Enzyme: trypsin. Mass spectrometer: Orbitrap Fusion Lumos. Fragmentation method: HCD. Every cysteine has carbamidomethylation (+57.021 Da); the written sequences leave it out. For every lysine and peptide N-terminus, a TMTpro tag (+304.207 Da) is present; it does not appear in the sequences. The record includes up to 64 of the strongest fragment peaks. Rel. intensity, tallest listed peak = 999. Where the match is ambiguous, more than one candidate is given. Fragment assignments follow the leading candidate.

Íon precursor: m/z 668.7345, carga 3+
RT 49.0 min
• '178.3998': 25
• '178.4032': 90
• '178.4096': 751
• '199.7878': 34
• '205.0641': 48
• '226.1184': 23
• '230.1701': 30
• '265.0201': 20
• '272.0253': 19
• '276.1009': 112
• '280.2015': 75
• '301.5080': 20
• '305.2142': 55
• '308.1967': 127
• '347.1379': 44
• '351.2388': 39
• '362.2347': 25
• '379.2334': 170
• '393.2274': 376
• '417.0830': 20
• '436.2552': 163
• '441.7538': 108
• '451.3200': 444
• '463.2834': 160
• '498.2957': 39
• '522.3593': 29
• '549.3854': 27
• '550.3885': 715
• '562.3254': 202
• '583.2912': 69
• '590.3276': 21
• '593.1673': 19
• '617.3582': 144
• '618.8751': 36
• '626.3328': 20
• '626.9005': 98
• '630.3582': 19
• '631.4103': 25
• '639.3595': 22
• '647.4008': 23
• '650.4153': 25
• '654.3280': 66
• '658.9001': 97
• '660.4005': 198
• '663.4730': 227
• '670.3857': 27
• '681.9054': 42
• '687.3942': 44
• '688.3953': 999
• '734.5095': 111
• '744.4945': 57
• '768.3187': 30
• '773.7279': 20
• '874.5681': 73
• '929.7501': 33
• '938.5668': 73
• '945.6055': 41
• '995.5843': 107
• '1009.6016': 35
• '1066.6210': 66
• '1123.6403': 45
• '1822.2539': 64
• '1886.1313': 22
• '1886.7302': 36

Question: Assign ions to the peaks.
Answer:
y1: 451.3200
y2: 550.3885
y3: 663.4730
y4: 734.5095
y6: 938.5668
y7: 1009.6016
y10++: 658.9001
b1: 362.2347
b2: 463.2834
b4: 617.3582
b5: 688.3953
b8: 995.5843
b9: 1066.6210
b10: 1123.6403
y6-CH4SO: 874.5681
y7-CH4SO: 945.6055
y10-CH4SO++: 626.9005
b5-H2O: 670.3857
a5: 660.4005
precursor-CH4SO+++: 647.4008
internal-GM(ox): 205.0641
internal-PGA: 226.1184
internal-AGM(ox): 276.1009
internal-PPL: 308.1967
internal-AGM(ox)A: 347.1379
internal-APPL: 379.2334
internal-PPLAG: 436.2552
internal-PPLAGM(ox): 583.2912
intact tag: 305.2142

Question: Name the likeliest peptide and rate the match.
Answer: GTPGAPPLAGM(ox)AIVK 99%

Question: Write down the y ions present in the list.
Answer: y1, y2, y3, y4, y6, y7 and y10.

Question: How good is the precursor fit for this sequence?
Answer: A theoretical m/z of 668.7318 puts the error at +4.1 ppm.